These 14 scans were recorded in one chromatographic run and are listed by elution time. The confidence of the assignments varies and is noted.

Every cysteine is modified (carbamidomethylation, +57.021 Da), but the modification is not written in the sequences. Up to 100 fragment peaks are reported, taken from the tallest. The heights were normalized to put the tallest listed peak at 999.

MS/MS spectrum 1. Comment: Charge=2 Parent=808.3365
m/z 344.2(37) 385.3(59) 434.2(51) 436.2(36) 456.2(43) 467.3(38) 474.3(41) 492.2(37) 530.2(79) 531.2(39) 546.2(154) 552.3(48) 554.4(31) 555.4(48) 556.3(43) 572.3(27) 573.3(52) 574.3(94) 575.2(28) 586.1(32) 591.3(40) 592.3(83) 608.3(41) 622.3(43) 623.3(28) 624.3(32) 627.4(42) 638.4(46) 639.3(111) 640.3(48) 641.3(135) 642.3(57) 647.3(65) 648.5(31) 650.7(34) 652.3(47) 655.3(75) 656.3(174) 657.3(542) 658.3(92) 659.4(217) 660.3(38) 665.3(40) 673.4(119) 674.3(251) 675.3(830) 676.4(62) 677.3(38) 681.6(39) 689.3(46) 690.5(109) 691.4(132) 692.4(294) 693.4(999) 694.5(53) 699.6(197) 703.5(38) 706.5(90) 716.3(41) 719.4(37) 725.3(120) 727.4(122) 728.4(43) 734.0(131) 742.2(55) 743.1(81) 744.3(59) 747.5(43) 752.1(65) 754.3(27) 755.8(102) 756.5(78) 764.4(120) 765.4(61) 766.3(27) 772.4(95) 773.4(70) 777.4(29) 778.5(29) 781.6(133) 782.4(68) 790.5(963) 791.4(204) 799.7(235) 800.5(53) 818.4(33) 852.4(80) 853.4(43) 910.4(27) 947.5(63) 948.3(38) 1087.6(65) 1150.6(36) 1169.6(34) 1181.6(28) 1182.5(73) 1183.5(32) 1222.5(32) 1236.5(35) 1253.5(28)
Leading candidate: QHQPSQEECEGSSL
Probability correct: 90%
Not ruled out: -
Chemical formula: C63H98N20O28S | Monoisotopic mass: 1614.6580 Da | Matched intensity: 7% | Protein match: Vitronectin (VTN, P04004) | Measured neutral mass: 1614.658 Da
Ions assigned: {"492.2": "y5", "652.3": "y6", "689.3": "b6-NH3", "706.5": "b6", "799.7": "parent-H2O 2+", "818.4": "b7-NH3", "910.4": "y8", "947.5": "b8-NH3", "948.3": "b8-NH3 isotope", "1222.5": "y11", "1236.5": "b10-NH3", "1253.5": "b10"}

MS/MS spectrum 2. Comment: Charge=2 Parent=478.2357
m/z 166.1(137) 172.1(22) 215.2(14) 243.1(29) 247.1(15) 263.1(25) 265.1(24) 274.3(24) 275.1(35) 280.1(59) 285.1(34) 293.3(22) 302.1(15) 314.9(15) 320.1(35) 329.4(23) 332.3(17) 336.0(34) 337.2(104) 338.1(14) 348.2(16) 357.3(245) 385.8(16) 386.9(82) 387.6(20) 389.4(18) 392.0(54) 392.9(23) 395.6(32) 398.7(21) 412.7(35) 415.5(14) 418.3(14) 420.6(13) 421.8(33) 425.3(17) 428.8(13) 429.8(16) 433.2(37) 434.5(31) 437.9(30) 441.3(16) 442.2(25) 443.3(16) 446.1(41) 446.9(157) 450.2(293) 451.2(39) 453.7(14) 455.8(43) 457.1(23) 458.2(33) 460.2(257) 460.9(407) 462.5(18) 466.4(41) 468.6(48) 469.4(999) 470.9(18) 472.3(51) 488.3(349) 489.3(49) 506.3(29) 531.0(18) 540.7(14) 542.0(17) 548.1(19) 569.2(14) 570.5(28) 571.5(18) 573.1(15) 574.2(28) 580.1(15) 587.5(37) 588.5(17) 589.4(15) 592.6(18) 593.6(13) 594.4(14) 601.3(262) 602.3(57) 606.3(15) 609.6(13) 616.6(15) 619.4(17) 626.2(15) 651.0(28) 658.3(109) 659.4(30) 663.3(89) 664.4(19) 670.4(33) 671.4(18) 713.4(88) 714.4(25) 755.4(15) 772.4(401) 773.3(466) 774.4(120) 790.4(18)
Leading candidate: EYGRIGNF
Probability correct: 95%
Not ruled out: -
Chemical formula: C43H62N12O13 | Monoisotopic mass: 954.4559 Da | Matched intensity: 55% | Protein match: Sorbitol dehydrogenase (SORD, Q00796) | Measured neutral mass: 954.457 Da
Ions assigned: {"166.1": "y1", "263.1": "y2-NH3", "265.1": "a2", "275.1": "b2-H2O", "280.1": "y2", "293.3": "b2", "320.1": "y3-NH3", "337.2": "y3", "433.2": "y4-NH3", "450.2": "y4", "451.2": "y4 isotope", "469.4": "parent-H2O 2+", "488.3": "b4-H2O", "506.3": "b4", "601.3": "b5-H2O", "658.3": "b6-H2O", "663.3": "y6", "664.4": "y6 isotope", "772.4": "b7-H2O", "773.3": "b7-NH3", "774.4": "b7-NH3 isotope"}

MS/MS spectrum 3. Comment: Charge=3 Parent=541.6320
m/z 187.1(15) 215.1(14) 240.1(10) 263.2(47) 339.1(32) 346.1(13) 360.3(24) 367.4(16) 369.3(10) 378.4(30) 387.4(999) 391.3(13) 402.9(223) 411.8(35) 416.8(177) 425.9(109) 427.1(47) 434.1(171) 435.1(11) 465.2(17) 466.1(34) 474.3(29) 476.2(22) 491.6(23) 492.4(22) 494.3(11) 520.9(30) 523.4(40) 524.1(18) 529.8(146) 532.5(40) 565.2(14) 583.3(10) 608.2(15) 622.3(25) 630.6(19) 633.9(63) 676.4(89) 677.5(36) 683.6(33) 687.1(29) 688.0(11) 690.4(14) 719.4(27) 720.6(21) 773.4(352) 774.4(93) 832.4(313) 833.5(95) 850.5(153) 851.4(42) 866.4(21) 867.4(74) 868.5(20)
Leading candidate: EKVPEGPIPPSTPKF
Probability correct: 99%
Not ruled out: -
Chemical formula: C76H119N17O22 | Monoisotopic mass: 1621.8716 Da | Matched intensity: 66% | Protein match: Beta-galactosidase (GLB1, P16278) | Measured neutral mass: 1621.874 Da
Ions assigned: {"387.4": "y7 2+", "416.8": "b8-H2O 2+", "425.9": "b8 2+", "520.9": "y10 2+", "622.3": "b6-H2O", "633.9": "y12 2+", "676.4": "y6", "677.5": "y6 isotope", "683.6": "y13 2+", "719.4": "b7-H2O", "773.4": "y7", "774.4": "y7 isotope", "832.4": "b8-H2O", "833.5": "b8-H2O isotope", "850.5": "b8", "851.4": "b8 isotope"}

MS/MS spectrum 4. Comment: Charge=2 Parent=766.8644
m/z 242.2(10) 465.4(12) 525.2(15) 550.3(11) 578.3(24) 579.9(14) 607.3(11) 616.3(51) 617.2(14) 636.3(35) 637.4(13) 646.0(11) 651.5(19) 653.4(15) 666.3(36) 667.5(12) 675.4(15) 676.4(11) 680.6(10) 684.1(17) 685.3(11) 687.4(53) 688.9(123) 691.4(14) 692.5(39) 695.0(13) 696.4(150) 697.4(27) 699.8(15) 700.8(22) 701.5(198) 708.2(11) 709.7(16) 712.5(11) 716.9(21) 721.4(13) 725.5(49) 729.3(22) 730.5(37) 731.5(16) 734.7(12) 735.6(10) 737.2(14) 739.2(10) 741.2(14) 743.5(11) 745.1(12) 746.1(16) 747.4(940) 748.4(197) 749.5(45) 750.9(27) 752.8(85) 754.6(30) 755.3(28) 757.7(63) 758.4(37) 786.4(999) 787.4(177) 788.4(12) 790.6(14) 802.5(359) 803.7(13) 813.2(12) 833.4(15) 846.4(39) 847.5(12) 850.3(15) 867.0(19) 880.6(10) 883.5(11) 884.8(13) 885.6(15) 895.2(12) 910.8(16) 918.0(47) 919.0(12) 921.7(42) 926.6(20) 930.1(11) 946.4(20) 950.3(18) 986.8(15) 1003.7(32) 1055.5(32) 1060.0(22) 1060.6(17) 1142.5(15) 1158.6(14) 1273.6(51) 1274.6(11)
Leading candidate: RMGPSSAVPGDSMQL
Probability correct: 99%
Not ruled out: -
Chemical formula: C62H105N19O22S2 | Monoisotopic mass: 1531.7123 Da | Matched intensity: 57% | Protein match: Isoform C of Fibulin-1 (FBLN1, P23142-4) | Measured neutral mass: 1531.714 Da
Ions assigned: {"616.3": "b6", "617.2": "b6 isotope", "687.4": "b7", "701.5": "b14 2+", "729.3": "y7-H2O", "747.4": "y7", "748.4": "y7 isotope", "786.4": "b8", "787.4": "b8 isotope", "846.4": "y8", "847.5": "y8 isotope", "1055.5": "b11", "1273.6": "b13", "1274.6": "b13 isotope"}

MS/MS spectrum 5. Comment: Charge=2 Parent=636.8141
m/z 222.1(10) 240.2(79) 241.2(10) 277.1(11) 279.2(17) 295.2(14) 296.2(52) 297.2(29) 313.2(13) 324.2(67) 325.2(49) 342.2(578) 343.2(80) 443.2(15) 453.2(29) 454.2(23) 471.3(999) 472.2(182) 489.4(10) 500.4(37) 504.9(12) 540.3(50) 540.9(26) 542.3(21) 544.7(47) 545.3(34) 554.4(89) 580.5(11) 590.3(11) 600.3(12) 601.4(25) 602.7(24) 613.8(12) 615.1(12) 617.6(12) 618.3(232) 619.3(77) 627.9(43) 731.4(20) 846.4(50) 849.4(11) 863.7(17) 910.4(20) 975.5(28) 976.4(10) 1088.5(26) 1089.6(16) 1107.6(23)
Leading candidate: LALEDGGSAHGVF
Probability correct: 90%
Not ruled out: -
Chemical formula: C56H85N15O19 | Monoisotopic mass: 1271.6146 Da | Matched intensity: 9% | Protein match: Lysosomal alpha-glucosidase (GAA, P10253) | Measured neutral mass: 1271.614 Da
Ions assigned: {"542.3": "b5", "554.4": "b12 2+", "627.9": "parent-H2O 2+", "731.4": "y8", "846.4": "y9", "975.5": "y10", "976.4": "y10 isotope", "1088.5": "y11", "1107.6": "b12"}

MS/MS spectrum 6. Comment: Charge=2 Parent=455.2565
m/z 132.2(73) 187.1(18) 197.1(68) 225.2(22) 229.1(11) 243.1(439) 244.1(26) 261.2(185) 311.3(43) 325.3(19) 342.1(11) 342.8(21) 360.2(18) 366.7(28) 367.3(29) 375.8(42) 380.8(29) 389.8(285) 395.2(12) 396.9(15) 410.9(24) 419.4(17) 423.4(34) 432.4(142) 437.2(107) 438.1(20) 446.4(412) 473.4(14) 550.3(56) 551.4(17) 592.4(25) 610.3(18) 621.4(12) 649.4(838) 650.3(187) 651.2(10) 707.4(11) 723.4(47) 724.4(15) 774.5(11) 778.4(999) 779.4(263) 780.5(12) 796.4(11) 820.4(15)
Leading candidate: ADIHLVEL
Probability correct: 99%
Not ruled out: -
Chemical formula: C41H68N10O13 | Monoisotopic mass: 908.4967 Da | Matched intensity: 85% | Measured neutral mass: 908.498 Da
Ions assigned: {"132.2": "y1", "243.1": "y2-H2O", "261.2": "y2", "389.8": "b7 2+", "410.9": "y7-H2O 2+", "437.2": "b4", "438.1": "b4 isotope", "446.4": "parent-H2O 2+", "550.3": "b5", "551.4": "b5 isotope", "592.4": "y5-H2O", "649.4": "b6", "650.3": "b6 isotope", "723.4": "y6", "724.4": "y6 isotope", "778.4": "b7", "779.4": "b7 isotope"}

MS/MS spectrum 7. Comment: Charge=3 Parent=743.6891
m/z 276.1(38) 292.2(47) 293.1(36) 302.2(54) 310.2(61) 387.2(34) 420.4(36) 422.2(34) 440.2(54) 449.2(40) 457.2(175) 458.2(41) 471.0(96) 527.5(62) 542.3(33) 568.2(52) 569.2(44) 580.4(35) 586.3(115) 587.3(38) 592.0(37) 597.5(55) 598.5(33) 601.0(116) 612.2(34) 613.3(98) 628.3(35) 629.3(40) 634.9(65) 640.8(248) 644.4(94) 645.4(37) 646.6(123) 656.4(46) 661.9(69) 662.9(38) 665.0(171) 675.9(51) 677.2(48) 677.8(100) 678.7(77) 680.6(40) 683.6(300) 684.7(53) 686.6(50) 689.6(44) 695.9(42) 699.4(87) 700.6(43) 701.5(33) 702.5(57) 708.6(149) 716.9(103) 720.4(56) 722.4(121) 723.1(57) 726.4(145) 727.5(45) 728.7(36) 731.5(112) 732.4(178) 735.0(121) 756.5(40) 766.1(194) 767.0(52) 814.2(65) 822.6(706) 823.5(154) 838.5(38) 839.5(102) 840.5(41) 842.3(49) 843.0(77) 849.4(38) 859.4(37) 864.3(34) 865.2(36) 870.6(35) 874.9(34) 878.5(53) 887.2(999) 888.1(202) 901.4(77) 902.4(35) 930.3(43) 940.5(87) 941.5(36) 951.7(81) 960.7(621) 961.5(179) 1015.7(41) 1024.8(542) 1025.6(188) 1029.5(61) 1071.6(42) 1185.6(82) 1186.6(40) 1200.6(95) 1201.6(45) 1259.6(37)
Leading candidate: RQVLDNLTMEKSDLEM(+15.99)QY
Probability correct: 99%
Not ruled out: -
Chemical formula: C93H153N25O34S2 | Monoisotopic mass: 2228.0453 Da | Matched intensity: 57% | Protein match: Keratin, type I cytoskeletal 9 (KRT9, P35527) | Measured neutral mass: 2228.045 Da
Ions assigned: {"310.2": "y2", "457.2": "y3", "458.2": "y3 isotope", "471.0": "b8 2+", "568.2": "y4-H2O", "586.3": "y4", "587.3": "y4 isotope", "601.0": "b10 2+", "612.2": "b5", "640.8": "b16 3+", "665.0": "b11 2+", "683.6": "b17 3+", "695.9": "y11 2+", "699.4": "y5 or b12-H2O 2+", "708.6": "b12 2+", "726.4": "b6", "727.5": "b6 isotope", "766.1": "b13 2+", "822.6": "b14 2+", "839.5": "b7", "840.5": "b7 isotope", "887.2": "b15 2+", "901.4": "y7", "902.4": "y7 isotope", "940.5": "b8", "941.5": "b8 isotope", "951.7": "b16-H2O 2+", "960.7": "b16 2+", "1024.8": "b17 2+", "1029.5": "y8", "1071.6": "b9", "1200.6": "b10", "1201.6": "b10 isotope"}

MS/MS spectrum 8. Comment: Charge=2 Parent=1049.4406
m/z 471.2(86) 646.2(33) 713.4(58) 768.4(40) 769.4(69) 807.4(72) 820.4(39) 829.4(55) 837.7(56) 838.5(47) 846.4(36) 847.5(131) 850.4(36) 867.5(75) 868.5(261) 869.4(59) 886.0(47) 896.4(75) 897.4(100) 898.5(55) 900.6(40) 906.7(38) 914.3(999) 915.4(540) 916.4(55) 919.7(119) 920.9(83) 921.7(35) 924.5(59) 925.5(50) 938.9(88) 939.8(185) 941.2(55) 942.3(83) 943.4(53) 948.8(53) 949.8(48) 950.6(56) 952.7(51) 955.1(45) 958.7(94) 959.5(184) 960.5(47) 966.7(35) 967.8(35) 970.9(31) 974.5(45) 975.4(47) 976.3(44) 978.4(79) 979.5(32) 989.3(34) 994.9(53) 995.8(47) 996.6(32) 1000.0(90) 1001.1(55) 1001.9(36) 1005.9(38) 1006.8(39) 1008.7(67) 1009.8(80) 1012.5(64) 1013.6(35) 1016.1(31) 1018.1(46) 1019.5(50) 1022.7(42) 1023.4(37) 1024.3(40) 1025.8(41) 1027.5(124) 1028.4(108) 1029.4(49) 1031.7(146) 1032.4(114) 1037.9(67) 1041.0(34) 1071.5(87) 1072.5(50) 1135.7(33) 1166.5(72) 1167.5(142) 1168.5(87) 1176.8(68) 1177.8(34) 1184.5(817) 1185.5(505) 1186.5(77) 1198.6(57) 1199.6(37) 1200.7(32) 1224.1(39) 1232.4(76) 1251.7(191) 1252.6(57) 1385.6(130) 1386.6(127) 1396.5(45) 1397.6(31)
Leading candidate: EIPGNSDPNM(+15.99)IPDGDFNSY
Probability correct: 90%
Not ruled out: -
Chemical formula: C89H128N22O35S | Monoisotopic mass: 2096.8633 Da | Matched intensity: 44% | Measured neutral mass: 2096.867 Da
Ions assigned: {"713.4": "b7", "897.4": "y8-NH3", "898.5": "y8-NH3 isotope", "914.3": "y8", "915.4": "y8 isotope", "924.5": "b9", "1027.5": "y9", "1071.5": "b10", "1072.5": "b10 isotope", "1166.5": "b11-H2O", "1167.5": "b11-NH3", "1168.5": "b11-NH3 isotope", "1184.5": "b11", "1185.5": "b11 isotope", "1385.6": "y12", "1386.6": "y12 isotope", "1396.5": "b13", "1397.6": "b13 isotope"}

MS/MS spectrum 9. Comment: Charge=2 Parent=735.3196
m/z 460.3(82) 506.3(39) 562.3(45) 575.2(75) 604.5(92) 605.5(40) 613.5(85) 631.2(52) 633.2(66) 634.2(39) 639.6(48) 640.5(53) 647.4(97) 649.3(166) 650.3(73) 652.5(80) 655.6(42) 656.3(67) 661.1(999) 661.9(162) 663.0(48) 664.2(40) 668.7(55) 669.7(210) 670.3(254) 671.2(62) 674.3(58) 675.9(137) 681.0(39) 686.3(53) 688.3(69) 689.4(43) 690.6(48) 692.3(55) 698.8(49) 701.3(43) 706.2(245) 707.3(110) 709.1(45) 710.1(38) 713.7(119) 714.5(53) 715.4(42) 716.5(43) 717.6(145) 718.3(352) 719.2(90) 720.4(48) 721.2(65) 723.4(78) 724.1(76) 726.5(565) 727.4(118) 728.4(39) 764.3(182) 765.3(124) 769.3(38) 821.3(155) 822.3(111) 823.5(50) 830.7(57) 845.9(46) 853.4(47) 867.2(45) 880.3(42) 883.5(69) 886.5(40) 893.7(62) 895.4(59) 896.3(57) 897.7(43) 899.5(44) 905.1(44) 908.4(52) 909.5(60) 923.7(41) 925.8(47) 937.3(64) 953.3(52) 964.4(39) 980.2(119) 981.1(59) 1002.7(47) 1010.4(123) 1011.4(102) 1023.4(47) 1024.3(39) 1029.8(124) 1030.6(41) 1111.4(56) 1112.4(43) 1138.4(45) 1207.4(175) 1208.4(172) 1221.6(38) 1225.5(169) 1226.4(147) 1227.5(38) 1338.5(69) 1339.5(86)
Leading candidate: SLSATDMDSDDSLL
Probability correct: 99%
Not ruled out: -
Chemical formula: C58H96N14O28S | Monoisotopic mass: 1468.6239 Da | Matched intensity: 30% | Protein match: FRAS1-related extracellular matrix protein 2 (FREM2, Q5SZK8) | Measured neutral mass: 1468.625 Da
Ions assigned: {"460.3": "b5", "562.3": "y5", "575.2": "b6", "649.3": "y6", "650.3": "y6 isotope", "688.3": "b7-H2O", "706.2": "b7", "707.3": "b7 isotope", "726.5": "parent-H2O 2+", "764.3": "y7", "821.3": "b8", "895.4": "y8", "908.4": "b9", "1010.4": "y9", "1023.4": "b10", "1024.3": "b10 isotope", "1111.4": "y10", "1112.4": "y10 isotope", "1138.4": "b11", "1207.4": "b12-H2O", "1225.5": "b12", "1226.4": "b12 isotope", "1338.5": "b13"}

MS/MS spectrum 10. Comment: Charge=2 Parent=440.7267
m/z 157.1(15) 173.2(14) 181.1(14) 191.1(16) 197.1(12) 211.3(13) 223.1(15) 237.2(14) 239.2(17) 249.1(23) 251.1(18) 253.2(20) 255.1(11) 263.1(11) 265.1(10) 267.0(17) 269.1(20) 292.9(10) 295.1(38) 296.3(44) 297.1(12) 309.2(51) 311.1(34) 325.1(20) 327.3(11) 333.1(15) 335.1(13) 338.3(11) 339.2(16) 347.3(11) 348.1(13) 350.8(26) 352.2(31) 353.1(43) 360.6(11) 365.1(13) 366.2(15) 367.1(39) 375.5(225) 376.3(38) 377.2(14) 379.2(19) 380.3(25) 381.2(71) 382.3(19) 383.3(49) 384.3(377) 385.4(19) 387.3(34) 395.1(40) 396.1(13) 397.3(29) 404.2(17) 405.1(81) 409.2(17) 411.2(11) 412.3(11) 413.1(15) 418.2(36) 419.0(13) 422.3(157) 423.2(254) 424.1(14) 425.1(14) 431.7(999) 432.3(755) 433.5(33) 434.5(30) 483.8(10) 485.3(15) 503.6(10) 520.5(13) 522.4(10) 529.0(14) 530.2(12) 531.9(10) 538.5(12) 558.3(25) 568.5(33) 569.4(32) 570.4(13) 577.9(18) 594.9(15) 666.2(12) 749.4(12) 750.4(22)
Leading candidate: unknown
Measured neutral mass: 879.439 Da

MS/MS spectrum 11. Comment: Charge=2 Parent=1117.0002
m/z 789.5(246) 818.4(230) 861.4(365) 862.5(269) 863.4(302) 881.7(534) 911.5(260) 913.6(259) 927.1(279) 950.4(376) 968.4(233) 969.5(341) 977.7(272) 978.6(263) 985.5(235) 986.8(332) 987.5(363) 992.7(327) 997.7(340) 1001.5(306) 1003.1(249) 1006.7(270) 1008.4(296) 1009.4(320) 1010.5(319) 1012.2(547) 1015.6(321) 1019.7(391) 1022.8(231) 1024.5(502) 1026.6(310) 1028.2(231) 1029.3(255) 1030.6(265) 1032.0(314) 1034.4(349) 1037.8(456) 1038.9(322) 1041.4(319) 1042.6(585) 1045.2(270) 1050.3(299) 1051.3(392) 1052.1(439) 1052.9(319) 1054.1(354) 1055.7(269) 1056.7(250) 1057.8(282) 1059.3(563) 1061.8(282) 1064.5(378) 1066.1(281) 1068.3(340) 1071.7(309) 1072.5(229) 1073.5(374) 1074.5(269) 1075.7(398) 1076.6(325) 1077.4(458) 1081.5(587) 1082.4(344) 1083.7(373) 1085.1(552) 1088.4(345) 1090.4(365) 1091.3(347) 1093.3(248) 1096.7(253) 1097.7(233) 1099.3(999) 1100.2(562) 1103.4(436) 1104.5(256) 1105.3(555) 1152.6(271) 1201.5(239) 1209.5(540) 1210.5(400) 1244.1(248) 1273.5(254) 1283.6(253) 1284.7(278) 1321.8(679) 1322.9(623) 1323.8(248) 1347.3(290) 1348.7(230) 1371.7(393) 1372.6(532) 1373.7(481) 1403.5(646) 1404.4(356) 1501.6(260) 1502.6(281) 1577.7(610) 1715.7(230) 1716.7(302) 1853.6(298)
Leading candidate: TM(+15.99)EKSDLEMQYETLQEEL
Probability correct: 99%
Not ruled out: -
Chemical formula: C93H149N21O38S2 | Monoisotopic mass: 2231.9814 Da | Matched intensity: 16% | Protein match: Keratin, type I cytoskeletal 9 (KRT9, P35527) | Measured neutral mass: 2231.986 Da
Ions assigned: {"861.4": "y7", "950.4": "b8", "1024.5": "y8", "1081.5": "b9", "1082.4": "b9 isotope", "1152.6": "y9", "1209.5": "b10", "1210.5": "b10 isotope", "1283.6": "y10", "1372.6": "b11", "1373.7": "b11 isotope", "1501.6": "b12", "1502.6": "b12 isotope", "1715.7": "b14", "1716.7": "b14 isotope"}

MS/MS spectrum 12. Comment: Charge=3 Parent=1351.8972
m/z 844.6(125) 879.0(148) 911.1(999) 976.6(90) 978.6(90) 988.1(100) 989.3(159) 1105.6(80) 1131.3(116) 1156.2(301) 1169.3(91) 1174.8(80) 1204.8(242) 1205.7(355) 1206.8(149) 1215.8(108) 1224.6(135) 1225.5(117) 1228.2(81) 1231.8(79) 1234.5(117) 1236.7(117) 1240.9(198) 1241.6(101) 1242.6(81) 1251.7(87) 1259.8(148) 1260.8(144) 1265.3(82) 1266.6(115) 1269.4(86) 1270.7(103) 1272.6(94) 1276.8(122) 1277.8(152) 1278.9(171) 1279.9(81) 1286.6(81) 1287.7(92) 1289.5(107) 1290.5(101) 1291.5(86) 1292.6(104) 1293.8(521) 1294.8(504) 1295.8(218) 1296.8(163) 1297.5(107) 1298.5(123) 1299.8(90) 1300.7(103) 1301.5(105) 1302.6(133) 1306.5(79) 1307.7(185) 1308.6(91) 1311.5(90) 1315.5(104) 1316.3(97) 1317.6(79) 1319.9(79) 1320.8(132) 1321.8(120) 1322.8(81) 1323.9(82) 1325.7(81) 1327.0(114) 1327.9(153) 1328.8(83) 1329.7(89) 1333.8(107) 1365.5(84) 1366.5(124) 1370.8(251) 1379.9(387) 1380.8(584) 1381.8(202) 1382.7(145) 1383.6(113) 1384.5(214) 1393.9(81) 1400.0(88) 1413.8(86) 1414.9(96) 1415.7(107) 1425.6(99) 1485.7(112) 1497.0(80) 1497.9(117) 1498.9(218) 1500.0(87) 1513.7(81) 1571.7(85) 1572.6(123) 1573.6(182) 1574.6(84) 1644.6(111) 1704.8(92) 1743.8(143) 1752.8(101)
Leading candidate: GLGIDEDDPTADDTSAAVTEEMPPLEGDDDTSRM(+15.99)EEVD
Probability correct: 90%
Not ruled out: -
Chemical formula: C162H253N41O76S2 | Monoisotopic mass: 4052.6634 Da | Matched intensity: 24% | Protein match: Heat shock protein HSP 90-alpha (HSP90AA1, P07900) | Measured neutral mass: 4052.670 Da
Ions assigned: {"911.1": "y16 2+", "1105.6": "y19 2+", "1156.2": "y20 2+", "1205.7": "y21 2+", "1240.9": "y22 2+", "1276.8": "y23 2+", "1319.9": "y24 2+", "1370.8": "y25 2+", "1384.5": "y12", "1415.7": "b14", "1485.7": "y27 2+", "1513.7": "y13", "1571.7": "y29 2+", "1573.6": "b16", "1574.6": "b16 isotope", "1644.6": "b17", "1743.8": "b18"}

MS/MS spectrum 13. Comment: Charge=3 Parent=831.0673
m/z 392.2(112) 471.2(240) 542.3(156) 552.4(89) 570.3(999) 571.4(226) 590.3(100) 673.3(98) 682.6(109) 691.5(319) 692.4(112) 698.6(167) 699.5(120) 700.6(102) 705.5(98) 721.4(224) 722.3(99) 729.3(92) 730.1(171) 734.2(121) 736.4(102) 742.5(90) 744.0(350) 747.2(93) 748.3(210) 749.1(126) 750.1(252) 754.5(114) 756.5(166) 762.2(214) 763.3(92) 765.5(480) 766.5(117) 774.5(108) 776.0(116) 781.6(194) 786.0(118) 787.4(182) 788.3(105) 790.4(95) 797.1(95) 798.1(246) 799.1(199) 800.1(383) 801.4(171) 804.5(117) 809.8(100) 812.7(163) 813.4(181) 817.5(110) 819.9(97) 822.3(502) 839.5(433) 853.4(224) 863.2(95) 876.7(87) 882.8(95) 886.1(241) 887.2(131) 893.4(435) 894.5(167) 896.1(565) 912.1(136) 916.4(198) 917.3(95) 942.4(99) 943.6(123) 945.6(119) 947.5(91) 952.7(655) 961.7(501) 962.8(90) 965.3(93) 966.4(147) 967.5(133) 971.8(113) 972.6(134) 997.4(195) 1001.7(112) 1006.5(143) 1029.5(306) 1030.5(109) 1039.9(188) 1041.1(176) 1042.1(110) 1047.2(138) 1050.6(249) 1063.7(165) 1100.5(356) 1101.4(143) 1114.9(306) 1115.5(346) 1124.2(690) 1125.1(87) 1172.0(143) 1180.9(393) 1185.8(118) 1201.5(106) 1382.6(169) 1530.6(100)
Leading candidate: VIEEVPGELM(+15.99)QEDLATDDVM(+15.99)LL
Probability correct: 90%
Not ruled out: -
Chemical formula: C106H175N23O41S2 | Monoisotopic mass: 2490.1757 Da | Matched intensity: 30% | Measured neutral mass: 2490.180 Da
Ions assigned: {"392.2": "y3", "471.2": "b4", "542.3": "a5", "552.4": "b5-H2O", "570.3": "b5", "571.4": "b5 isotope", "721.4": "y6", "722.3": "y6 isotope", "800.1": "b14 2+", "822.3": "y7", "853.4": "b8", "886.1": "b16 2+", "893.4": "y8", "894.5": "y8 isotope", "943.6": "b17 2+", "966.4": "b9", "1006.5": "y9", "1050.6": "b19 2+", "1124.2": "b20 2+", "1180.9": "b21 2+"}

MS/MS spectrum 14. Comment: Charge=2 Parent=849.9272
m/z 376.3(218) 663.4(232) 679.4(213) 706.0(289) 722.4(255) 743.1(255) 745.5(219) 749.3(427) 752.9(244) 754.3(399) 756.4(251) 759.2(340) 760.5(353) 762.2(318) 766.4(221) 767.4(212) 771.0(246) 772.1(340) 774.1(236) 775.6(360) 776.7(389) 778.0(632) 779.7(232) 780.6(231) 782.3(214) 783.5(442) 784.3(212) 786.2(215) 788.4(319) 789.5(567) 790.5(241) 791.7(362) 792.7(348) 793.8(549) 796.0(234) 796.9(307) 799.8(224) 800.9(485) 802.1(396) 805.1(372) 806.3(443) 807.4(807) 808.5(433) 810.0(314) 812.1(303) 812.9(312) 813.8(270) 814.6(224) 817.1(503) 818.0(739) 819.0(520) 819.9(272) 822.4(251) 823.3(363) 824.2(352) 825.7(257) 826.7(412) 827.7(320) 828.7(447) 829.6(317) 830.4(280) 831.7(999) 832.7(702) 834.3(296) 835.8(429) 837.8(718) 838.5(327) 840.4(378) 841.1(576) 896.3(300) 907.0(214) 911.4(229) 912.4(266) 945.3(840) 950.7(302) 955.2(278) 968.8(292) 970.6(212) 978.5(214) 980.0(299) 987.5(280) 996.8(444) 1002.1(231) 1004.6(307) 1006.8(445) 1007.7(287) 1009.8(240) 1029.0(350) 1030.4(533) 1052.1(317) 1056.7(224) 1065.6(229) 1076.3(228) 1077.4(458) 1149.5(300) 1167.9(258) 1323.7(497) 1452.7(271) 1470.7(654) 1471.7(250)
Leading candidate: YVEELDSSLISSFPL
Probability correct: 55%
Not ruled out: -
Measured neutral mass: 1697.840 Da
Ions assigned: {"376.3": "y3", "663.4": "y6", "749.3": "b6", "841.1": "parent-H2O 2+", "950.7": "y9", "1065.6": "y10", "1149.5": "b10", "1323.7": "b12", "1452.7": "b13-H2O", "1470.7": "b13", "1471.7": "b13 isotope"}

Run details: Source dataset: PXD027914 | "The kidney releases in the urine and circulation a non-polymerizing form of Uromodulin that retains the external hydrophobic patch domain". Sample origin: Homo sapiens. Conditions of this sample: method: Orbitrap Fusion Lumos, chymotrypsin digest, CID. The digesting enzyme was chymotrypsin. The fragmentation method was CID. MS2 resolution: low (0.5 m/z tolerance).